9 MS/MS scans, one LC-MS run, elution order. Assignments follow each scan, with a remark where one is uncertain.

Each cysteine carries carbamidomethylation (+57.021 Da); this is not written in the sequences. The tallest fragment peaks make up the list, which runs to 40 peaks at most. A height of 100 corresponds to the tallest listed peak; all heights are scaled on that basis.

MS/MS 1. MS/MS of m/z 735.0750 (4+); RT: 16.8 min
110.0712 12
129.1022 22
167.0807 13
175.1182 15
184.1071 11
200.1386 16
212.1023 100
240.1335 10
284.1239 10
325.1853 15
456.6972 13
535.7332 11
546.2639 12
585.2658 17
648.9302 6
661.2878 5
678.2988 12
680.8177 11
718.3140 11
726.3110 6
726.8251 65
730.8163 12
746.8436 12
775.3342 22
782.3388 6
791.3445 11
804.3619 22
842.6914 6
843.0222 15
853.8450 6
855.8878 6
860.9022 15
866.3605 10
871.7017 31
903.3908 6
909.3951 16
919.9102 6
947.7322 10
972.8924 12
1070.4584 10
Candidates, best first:
- PNISNGEEEEEKEPGEVGTHNDNQER, near certain, 99%
Share of listed intensity explained: 71%; Protein match: SPARC-like protein 1 (SPARCL1, Q14515); Taxon: Homo sapiens; Measured neutral mass: 2936.271 Da
Annotated peaks: 212.1023 [b2], 726.8251 [y13^2+], 871.7017 [y23^3+], 775.3342 [y6], 585.2658 [y10^2+], 909.3951 [y24^3+], 325.1853 [b3], 843.0222 [y22^3+ isotope], 175.1182 [y1], 456.6972 [y7^2+], 678.2988 [y12^2+], 546.2639 [y4], 110.0712 [immonium H], 730.8163 [prec-NH3^4+], 718.3140 [y13-NH3^2+], 184.1071 [a2], 791.3445 [y14^2+], 535.7332 [y9^2+], 284.1239 [int EPG], 1070.4584 [y9], 782.3388 [y14-H2O^2+], 919.9102 [y16^2+], 842.6914 [y22^3+], 661.2878 [y5]

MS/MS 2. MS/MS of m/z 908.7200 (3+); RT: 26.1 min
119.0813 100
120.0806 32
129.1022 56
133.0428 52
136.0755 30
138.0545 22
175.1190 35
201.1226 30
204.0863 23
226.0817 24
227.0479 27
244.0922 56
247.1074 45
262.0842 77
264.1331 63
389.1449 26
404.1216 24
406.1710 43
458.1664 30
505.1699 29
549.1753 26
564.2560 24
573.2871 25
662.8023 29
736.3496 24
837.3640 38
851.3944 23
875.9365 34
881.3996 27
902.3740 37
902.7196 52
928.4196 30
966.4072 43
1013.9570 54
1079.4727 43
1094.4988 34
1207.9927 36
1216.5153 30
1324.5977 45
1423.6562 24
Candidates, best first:
- QYGGCMGNGNNFVTEKECLQTCR at M+1, very likely, 90%
Share of listed intensity explained: 62%; Protein match: Protein AMBP (AMBP, P02760); Taxon: Homo sapiens; Measured neutral mass: 2723.138 Da (M+1 peak)
Annotated peaks: 262.0842 [int TC], 264.1331 [a2], 1013.9570 [y17^2+], 902.7196 [prec-NH3^3+], 133.0428 [immonium C(cam)], 1324.5977 [y10], 1079.4727 [y18^2+], 406.1710 [b4], 966.4072 [y7], 837.3640 [y6], 902.3740 [prec-H2O^3+], 1207.9927 [y21-NH3^2+], 175.1190 [y1], 1094.4988 [y8], 120.0806 [immonium F], 136.0755 [immonium Y], 928.4196 [y15^2+], 201.1226 [int VT], 1216.5153 [y21^2+], 662.8023 [y10^2+], 549.1753 [b5-NH3], 389.1449 [b4-NH3], 1423.6562 [y11], 564.2560 [y4]

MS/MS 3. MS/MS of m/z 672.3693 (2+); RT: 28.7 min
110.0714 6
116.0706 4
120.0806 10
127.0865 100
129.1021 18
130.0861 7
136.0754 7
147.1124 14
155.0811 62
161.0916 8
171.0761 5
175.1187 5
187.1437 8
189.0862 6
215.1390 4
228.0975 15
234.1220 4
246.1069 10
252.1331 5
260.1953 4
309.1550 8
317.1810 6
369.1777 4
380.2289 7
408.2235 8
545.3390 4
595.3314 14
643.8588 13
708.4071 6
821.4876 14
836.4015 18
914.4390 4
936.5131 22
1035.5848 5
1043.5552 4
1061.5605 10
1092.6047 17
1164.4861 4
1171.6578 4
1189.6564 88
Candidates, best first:
- GPPGVDLYRLEK, near certain, 99%
Share of listed intensity explained: 76%; Protein match: Platelet glycoprotein VI (GP6, Q9HCN6); Taxon: Homo sapiens; Measured neutral mass: 1342.724 Da
Annotated peaks: 127.0865 [a2], 1189.6564 [y10], 155.0811 [b2], 936.5131 [y7], 129.1021 [y1-H2O], 1092.6047 [y9], 821.4876 [y6], 147.1124 [y1], 595.3314 [y10^2+], 643.8588 [y11^2+], 408.2235 [b5], 309.1550 [b4], 130.0861 [y1-NH3], 136.0754 [immonium Y], 380.2289 [a5], 708.4071 [y5], 1035.5848 [y8], 252.1331 [b3], 545.3390 [y4], 234.1220 [b3-H2O], 369.1777 [int PGVD]

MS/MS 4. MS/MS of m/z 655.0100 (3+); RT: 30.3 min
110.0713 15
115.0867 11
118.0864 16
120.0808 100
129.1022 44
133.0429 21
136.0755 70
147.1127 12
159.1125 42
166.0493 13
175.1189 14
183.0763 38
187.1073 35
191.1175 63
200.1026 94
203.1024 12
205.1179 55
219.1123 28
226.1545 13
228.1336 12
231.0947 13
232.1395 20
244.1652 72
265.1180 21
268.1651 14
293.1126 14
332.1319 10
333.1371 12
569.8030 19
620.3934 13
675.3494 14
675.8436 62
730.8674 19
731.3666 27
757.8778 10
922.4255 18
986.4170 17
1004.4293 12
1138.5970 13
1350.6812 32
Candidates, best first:
- AQVSVQPN(deam)FQQDKFLGR, likely, 80%
- AQVSVQPNFQQDKFLGR at M+1, long shot, 10%
Protein match: Prostaglandin-H2 D-isomerase (PTGDS, P41222); Taxon: Homo sapiens; Measured neutral mass: 1962.008 Da
Annotated peaks for the leading candidate: 120.0808 [immonium F], 200.1026 [b2], 675.8436 [y11^2+], 183.0763 [b2-NH3], 1350.6812 [y11], 731.3666 [y12-H2O^2+ isotope], 232.1395 [y2], 730.8674 [y12-H2O^2+], 569.8030 [y9^2+], 175.1189 [y1], 1138.5970 [y9], 620.3934 [y5]

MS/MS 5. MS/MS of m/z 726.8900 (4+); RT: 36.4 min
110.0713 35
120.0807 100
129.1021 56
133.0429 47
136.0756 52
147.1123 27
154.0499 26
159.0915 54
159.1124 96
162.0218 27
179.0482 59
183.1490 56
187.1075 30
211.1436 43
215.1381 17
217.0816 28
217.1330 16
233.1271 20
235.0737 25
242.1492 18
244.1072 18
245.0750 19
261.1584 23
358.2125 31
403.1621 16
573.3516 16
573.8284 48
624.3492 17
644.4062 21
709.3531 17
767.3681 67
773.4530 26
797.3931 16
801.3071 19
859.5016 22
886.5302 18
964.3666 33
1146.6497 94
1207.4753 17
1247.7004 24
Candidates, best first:
- SVSM(ox)PPKGDSGQPLFLTPYIEAGKIQK, very likely, 90%
Share of listed intensity explained: 62%; Protein match: Probable serine carboxypeptidase CPVL (CPVL, Q9H3G5); Taxon: Homo sapiens; Measured neutral mass: 2903.531 Da
Annotated peaks: 120.0807 [immonium F], 159.1124 [a2], 1146.6497 [y10], 129.1021 [y1-H2O], 183.1490 [int PL-CO], 136.0756 [immonium Y], 573.8284 [y10^2+], 211.1436 [int PL], 358.2125 [int PLF], 187.1075 [b2], 147.1123 [y1], 773.4530 [y7], 235.0737 [int SM(ox)], 1247.7004 [y11], 261.1584 [int LF], 859.5016 [y15^2+], 644.4062 [y6], 242.1492 [int IQ], 886.5302 [y8], 624.3492 [y11^2+], 215.1381 [int LT], 403.1621 [b4-H2O]

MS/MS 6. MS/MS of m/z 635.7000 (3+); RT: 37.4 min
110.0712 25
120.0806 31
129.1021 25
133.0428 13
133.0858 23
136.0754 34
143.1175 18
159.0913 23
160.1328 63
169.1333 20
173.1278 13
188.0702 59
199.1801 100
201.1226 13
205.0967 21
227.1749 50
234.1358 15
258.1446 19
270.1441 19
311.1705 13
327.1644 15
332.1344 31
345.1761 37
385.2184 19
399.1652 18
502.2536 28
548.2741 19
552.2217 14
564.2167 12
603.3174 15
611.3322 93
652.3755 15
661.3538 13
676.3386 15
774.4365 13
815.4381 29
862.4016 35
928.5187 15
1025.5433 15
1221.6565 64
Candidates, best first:
- LLSSLGIPVNHLIEGSQK, very likely, 90%
Share of listed intensity explained: 46%; Protein match: Secretoglobin family 3A member 1 (SCGB3A1, Q96QR1); Taxon: Homo sapiens; Measured neutral mass: 1904.078 Da
Annotated peaks: 199.1801 [a2], 611.3322 [y11^2+], 1221.6565 [y11], 227.1749 [b2], 345.1761 [y3-NH3], 129.1021 [y1-H2O], 110.0712 [immonium H], 258.1446 [y2-NH3], 548.2741 [y5], 1025.5433 [y9], 311.1705 [int PVN], 661.3538 [y6], 173.1278 [int LS-CO], 774.4365 [y7], 201.1226 [int LS]

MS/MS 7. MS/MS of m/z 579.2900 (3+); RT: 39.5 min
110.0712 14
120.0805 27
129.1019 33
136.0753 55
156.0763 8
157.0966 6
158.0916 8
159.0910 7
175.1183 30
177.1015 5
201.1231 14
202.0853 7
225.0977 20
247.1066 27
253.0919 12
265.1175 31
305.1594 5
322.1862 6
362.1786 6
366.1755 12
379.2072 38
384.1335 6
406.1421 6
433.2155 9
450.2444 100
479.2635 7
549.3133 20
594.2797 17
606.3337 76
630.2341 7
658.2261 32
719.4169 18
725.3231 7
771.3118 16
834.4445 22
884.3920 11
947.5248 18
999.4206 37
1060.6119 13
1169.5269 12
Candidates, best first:
- EYMN(deam)HLIDIGVAGFR, near certain, 99%
Share of listed intensity explained: 87%; Measured neutral mass: 1734.848 Da
Annotated peaks: 450.2444 [y4], 606.3337 [y6], 136.0753 [immonium Y], 379.2072 [y3], 999.4206 [b8-H2O], 129.1019 [int GV-CO], 658.2261 [b5-H2O], 265.1175 [a2], 175.1183 [y1], 120.0805 [immonium F], 834.4445 [y8], 549.3133 [y5], 225.0977 [int N(deam)H-CO], 947.5248 [y9], 719.4169 [y7], 771.3118 [b6-H2O], 110.0712 [immonium H], 1060.6119 [y10], 253.0919 [int N(deam)H], 366.1755 [int N(deam)HL], 1169.5269 [b10-H2O], 884.3920 [b7-H2O], 433.2155 [y4-NH3], 158.0916 [y1-NH3], 406.1421 [b3-H2O], 384.1335 [int MN(deam)H], 322.1862 [y2], 362.1786 [y3-NH3], 157.0966 [int GV], 305.1594 [y2-NH3]

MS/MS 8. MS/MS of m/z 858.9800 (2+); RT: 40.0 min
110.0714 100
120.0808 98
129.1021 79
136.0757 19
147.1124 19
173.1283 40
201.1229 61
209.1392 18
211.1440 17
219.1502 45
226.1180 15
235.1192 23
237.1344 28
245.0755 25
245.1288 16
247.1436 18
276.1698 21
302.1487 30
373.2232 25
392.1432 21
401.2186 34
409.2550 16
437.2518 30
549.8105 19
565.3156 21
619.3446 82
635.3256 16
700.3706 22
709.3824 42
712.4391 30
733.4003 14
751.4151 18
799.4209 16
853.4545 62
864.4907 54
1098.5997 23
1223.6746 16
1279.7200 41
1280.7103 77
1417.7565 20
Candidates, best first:
- TVVHGGSLIPHPFGVSL, near certain, 99%
Share of listed intensity explained: 71%; Protein match: Low-density lipoprotein receptor-related protein 2 (LRP2, P98164); Taxon: Homo sapiens; Measured neutral mass: 1715.945 Da
Annotated peaks: 110.0714 [immonium H], 120.0808 [immonium F], 619.3446 [y6], 1280.7103 [y13], 853.4545 [y8], 201.1229 [b2], 864.4907 [b9], 709.3824 [y14^2+], 173.1283 [a2], 401.2186 [int PFGV], 437.2518 [b4], 302.1487 [int PFG], 237.1344 [int VH], 1098.5997 [b11], 235.1192 [int PH], 700.3706 [b14^2+], 1417.7565 [y14], 549.8105 [b11^2+], 209.1392 [int VH-CO], 751.4151 [b8], 211.1440 [int IP], 635.3256 [int PHPFGV], 409.2550 [a4], 1223.6746 [y12], 245.1288 [int PF], 733.4003 [b8-H2O]

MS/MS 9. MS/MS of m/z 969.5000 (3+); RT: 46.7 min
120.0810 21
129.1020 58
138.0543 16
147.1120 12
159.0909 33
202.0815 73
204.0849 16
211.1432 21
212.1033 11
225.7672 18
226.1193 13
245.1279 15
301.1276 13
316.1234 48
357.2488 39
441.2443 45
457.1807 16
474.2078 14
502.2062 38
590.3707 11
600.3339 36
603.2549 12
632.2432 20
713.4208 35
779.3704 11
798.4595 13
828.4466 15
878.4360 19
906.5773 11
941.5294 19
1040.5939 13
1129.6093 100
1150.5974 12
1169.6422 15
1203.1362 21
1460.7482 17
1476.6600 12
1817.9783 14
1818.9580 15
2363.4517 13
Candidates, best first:
- NSNWFPAGSKPFIYQEVIDLGGEPIK, near certain, 99%
Share of listed intensity explained: 78%; Measured neutral mass: 2905.478 Da
Annotated peaks: 1129.6093 [y21^2+], 202.0815 [b2], 129.1020 [y1-H2O], 316.1234 [b3], 441.2443 [int PAGSK], 357.2488 [y3], 502.2062 [b4], 600.3339 [y6], 713.4208 [y7], 159.0909 [immonium W], 1203.1362 [y22^2+], 120.0810 [immonium F], 211.1432 [int PI], 632.2432 [b5-NH3], 941.5294 [y9], 1460.7482 [y13], 828.4466 [y8], 245.1279 [int FP], 1169.6422 [y11], 1817.9783 [y16], 474.2078 [a4], 1040.5939 [y10], 226.1193 [int PAG], 301.1276 [int NW], 147.1120 [y1]

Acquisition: The sample under study is from Homo sapiens. Conditions of this sample: material: urine; clinical group: healthy; extract: protein fraction (ultrafiltration retentate, digested); fraction: fraction 6; method: LC-MS/MS, Q Exactive. MS2 fragmentation method: HCD.